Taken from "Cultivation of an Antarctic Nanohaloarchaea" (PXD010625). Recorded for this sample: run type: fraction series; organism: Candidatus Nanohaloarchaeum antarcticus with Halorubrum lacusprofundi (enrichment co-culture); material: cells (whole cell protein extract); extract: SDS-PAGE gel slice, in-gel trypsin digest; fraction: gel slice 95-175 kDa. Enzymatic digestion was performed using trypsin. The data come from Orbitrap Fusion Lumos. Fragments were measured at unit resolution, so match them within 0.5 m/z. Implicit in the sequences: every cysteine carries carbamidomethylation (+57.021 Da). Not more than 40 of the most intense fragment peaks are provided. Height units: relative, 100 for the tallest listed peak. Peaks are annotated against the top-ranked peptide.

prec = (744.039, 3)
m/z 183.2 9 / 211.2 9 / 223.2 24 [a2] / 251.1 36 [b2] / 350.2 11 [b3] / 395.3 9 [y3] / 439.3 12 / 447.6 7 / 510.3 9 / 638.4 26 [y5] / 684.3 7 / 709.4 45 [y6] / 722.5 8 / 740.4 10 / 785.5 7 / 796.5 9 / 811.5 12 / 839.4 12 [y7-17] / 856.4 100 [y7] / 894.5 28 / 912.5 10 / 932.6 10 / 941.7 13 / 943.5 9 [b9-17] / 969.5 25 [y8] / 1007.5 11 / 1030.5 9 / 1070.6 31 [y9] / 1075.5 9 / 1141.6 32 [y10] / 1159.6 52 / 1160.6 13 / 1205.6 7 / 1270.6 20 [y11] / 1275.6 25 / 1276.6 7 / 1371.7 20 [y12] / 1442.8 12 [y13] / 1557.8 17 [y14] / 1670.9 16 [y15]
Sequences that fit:
1) SYVPILDATEATLFANEGYR, 99%
Modified residues: none
Calculated mass: 2229.0954 Da
Explained intensity: 60%
Backbone bonds with an ion: 14 of 19
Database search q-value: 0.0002